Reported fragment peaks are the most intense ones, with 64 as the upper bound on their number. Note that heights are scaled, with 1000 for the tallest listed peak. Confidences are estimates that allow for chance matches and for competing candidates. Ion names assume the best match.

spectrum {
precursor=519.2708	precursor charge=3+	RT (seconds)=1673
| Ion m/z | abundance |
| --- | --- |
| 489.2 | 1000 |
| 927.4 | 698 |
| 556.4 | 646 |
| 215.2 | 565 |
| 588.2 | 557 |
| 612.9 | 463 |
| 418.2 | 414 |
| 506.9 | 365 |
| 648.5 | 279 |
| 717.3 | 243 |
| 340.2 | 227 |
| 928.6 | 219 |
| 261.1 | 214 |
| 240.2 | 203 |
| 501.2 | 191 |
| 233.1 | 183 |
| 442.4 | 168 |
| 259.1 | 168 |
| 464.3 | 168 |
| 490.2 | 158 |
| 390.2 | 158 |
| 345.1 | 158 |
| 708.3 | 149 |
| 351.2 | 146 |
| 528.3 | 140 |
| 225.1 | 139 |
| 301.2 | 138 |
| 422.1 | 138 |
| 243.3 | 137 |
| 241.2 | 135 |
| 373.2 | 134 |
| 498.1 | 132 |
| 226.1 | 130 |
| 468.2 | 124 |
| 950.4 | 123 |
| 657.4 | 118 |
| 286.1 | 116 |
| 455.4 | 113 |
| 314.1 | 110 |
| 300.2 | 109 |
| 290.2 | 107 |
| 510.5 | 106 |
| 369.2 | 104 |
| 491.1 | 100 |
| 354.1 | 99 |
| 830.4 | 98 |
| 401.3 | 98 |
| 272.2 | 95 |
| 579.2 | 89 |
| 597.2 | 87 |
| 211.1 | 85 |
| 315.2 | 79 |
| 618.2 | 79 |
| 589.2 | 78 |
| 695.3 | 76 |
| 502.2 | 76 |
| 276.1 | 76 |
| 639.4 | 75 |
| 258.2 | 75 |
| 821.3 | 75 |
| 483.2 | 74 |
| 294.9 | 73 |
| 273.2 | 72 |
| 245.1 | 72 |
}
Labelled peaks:
290.2: y2
418.2: y3
489.2: y4
245.1: y4++
588.2: y5
294.9: y5++
717.3: y6
830.4: y7
927.4: y8
464.3: y8++
528.3: y9++
657.4: y11++
501.2: b4
225.1: b2-H2O
354.1: b3-H2O
483.2: b4-H2O
708.3: b6-H2O
215.2: a2
490.2: y4 isotope
502.2: b4 isotope
589.2: y5 isotope
928.6: y8 isotope
Likeliest peptide: EIEEKPLEVAQDR 99%
Chemical formula: C66H110N18O25; Theoretical neutral mass: 1554.7890 Da; Precursor error: +1.0 ppm; Share of listed intensity explained: 46%; Cleavages seen: 9 of 12; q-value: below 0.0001; Protein match: Uncharacterized protein YuaE (yuaE, O32078); Protein positions: 63-75; Neutral mass: 1554.791 Da; Order not shown by the fragments: E1-I2, D12-R13

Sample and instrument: The origin of the sample is Bacillus subtilis subsp. subtilis NCIB 3610 = ATCC 6051 = DSM 10. Recorded for this sample: strain: NCIB 3610; material: pellicle biofilm cells; time: 32 h. Digestion was done with trypsin. Method used for fragmentation: HCD. Fragment m/z values are accurate only to about 0.5.